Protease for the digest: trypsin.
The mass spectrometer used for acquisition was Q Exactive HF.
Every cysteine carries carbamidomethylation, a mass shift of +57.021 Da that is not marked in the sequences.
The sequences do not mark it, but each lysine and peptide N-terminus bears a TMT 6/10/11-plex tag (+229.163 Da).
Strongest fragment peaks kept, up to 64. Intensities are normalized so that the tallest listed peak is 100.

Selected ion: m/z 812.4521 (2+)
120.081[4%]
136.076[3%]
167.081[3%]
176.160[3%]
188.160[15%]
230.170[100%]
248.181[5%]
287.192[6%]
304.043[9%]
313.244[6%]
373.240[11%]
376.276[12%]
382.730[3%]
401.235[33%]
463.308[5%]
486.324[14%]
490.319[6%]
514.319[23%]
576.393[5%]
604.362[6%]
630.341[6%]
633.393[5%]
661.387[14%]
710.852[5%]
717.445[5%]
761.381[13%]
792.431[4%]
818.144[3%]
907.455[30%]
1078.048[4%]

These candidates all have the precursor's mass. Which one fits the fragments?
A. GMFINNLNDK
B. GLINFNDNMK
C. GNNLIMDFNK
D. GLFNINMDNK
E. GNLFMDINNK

Choice E, GNLFMDINNK. Compare the matched b and y ions: 3 for A, 2 for B, 4 for C, 4 for D and 10 for E.

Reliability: secure, 99%
What each peak is: 120.081: F immonium, 230.170: intact tag, 287.192: b(1), 373.240: a(2), 376.276: y(1), 401.235: b(2), 486.324: a(3), 490.319: y(2), 514.319: b(3), 604.362: y(3), 633.393: a(4), 661.387: b(4), 717.445: y(4), 792.431: b(5), 907.455: b(6)